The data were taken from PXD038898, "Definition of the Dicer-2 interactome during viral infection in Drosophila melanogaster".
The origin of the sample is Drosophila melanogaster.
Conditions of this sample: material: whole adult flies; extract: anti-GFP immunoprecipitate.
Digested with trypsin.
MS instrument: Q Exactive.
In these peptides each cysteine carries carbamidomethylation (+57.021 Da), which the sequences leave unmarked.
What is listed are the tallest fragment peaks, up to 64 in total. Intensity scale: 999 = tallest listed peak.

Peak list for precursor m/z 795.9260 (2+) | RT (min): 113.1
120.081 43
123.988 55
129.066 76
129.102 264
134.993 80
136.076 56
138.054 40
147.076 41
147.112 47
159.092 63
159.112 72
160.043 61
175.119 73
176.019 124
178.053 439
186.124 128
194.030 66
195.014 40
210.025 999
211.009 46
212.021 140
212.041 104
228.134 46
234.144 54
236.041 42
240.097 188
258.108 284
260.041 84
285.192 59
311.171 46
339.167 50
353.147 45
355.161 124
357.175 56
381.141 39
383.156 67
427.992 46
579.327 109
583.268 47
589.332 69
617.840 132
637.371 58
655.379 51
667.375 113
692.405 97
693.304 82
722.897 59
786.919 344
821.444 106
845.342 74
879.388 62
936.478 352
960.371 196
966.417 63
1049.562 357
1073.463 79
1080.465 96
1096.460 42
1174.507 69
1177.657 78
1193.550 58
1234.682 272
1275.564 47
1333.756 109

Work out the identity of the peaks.
- 175.119: y1 +R
- 579.327: y5
- 692.405: y6 +I
- 821.444: y7 +E
- 936.478: y8 +D
- 1049.562: y9 +I
- 1177.657: y10 +K
- 589.332: y10(2+)
- 1234.682: y11 +G
- 617.840: y11(2+)
- 1333.756: y12 +V
- 667.375: y12(2+)
- 258.108: b2 +EQ
- 357.175: b3 +V
- 655.379: b6 +GKI
- 722.897: y13-17(2+)
- 240.097: b2-18
- 339.167: b3-18
- 637.371: b6-18
- 786.919: precursor-18(2+)
- 285.192: int(VGK)
- 120.081: imm. F

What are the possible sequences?
EQVGKIDEIFGTVR - 0.99
Likely also present: MGETTIDMMYGGMR (2+), giving y5 583.268, y7 845.342, y8 960.371, y9 1073.463, y10 1174.507